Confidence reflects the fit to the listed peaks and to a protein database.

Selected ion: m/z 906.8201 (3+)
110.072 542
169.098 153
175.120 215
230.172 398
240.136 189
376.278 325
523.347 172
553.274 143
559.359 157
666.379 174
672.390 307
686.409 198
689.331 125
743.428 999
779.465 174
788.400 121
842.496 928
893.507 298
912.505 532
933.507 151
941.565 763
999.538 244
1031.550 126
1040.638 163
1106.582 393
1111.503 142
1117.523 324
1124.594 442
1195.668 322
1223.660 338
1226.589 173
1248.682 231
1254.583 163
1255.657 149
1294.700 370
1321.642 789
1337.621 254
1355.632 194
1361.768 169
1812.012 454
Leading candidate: [TMT6plex]-ELHGLNSSGVAPAAWSPEYFK[TMT6plex], highly likely
Mods: a TMT 6/10/11-plex tag on the N-terminus and a TMT 6/10/11-plex tag on K21
Chemical formula: C120[13C]8H190N28[15N]2O35
Theoretical neutral mass: 2717.4219 Da
Error: +6.1 ppm
Source protein: Glutathione hydrolase proenzyme (ggt2b, Q0K812)
Position in protein: 78-98
Taxon: Cupriavidus necator
Observed mass: 2717.438 Da
Residues the ladder does not order: E1-G4, S7-G9, P12-W15, P17-E18
What each peak is: 110.072: imm H, 230.172: tag ion, 240.136: int APA, 376.278: y1+, 523.347: y2+, 666.379: b4+, 686.409: y3+, 779.465: b5+, 893.507: b6+, 912.505: y5+, 999.538: y6+, 1106.582: b9-H2O+, 1124.594: b9+, 1195.668: a10+, 1223.660: b10+, 1294.700: b11+

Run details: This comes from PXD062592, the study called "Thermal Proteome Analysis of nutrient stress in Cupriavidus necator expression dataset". In terms of species, the sample is from Cupriavidus necator H16. Sample details: strain: H16; material: cells. Enzymatic digestion was performed using trypsin. These spectra were measured on Q Exactive. Note that fragments of known charge are reported as if singly charged.